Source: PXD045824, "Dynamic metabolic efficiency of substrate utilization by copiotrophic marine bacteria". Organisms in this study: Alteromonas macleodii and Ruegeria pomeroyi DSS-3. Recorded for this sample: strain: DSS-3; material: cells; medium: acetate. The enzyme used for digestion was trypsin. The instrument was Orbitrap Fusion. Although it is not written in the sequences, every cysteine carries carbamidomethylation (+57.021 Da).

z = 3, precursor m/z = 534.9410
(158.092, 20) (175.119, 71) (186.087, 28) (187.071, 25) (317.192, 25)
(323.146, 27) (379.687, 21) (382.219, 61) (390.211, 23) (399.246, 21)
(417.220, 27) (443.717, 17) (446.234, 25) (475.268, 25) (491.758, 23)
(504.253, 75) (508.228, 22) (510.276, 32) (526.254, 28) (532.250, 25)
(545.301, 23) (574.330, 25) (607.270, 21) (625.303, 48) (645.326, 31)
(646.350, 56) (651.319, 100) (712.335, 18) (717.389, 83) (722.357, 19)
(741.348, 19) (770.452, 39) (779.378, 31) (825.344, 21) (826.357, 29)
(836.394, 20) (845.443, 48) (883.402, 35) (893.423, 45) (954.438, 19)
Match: ANHNAIHQATVEAAR (confidence 99%)
Modifications: none
Elemental formula: C66H107N25O22
Theoretical neutral mass: 1601.8023 Da
Share of listed intensity explained: 38%
Species: Ruegeria pomeroyi
Neutral mass: 1601.801 Da
Annotated peaks: 158.092 -> a2; 175.119 -> y1; 186.087 -> b2; 317.192 -> y3; 323.146 -> b3; 379.687 -> b7^2+; 443.717 -> b8^2+; 446.234 -> y4; 491.758 -> y9^2+; 508.228 -> b5; 545.301 -> y5; 646.350 -> y6; 717.389 -> y7; 741.348 -> b7-NH3; 845.443 -> y8